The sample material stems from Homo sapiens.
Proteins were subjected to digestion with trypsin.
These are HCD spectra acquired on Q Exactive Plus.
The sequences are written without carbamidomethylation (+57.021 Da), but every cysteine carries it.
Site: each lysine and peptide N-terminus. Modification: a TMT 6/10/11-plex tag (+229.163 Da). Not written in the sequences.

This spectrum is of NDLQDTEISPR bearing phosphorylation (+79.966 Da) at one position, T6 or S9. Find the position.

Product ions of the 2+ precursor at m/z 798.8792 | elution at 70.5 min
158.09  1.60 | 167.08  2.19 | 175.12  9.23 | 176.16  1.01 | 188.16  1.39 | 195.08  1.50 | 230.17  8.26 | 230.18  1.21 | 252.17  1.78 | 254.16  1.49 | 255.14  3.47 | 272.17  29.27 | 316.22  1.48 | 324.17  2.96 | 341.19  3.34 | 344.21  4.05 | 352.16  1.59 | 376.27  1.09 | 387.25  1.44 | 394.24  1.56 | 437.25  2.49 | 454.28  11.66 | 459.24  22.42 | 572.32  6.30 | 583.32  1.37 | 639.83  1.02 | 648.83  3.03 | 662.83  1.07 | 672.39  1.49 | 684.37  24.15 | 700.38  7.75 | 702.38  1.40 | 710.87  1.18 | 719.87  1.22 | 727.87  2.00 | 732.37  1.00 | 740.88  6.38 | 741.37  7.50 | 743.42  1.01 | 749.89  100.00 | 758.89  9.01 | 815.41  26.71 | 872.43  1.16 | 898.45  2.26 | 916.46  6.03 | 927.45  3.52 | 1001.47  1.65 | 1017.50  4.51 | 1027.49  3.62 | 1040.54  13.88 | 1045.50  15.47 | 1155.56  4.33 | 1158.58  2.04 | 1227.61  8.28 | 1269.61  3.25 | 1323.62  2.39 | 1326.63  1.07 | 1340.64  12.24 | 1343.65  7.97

The assignment to S9 agrees with b6 at 916.46, b7 at 1045.50 and b8 at 1158.58, while the assignment to T6 does not. The peptide is NDLQDTEIS(ph)PR, with the modification on S9.

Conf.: 0.99
Peak labels: parent-H3PO4++ (749.89); y2 (272.17); b5 (815.41); y6-H3PO4 (684.37); b2 (459.24); b7 (1045.50); y9-H3PO4 (1040.54); y4-H3PO4 (454.28); y1 (175.12); b9-H3PO4 (1227.61); cleaved tag (230.17); b4 (700.38); b3 (572.32); b6 (916.46); a7 (1017.50); y10-H3PO4 (1155.56); b1 (344.21); b7-H2O (1027.49); y8-H3PO4 (927.45); y2-NH3 (255.14); y3-H3PO4 (341.19); b6-H2O (898.45); b8 (1158.58); y1-NH3 (158.09); y2-H2O (254.16); a4 (672.39); a1 (316.22); y5-H3PO4 (583.32)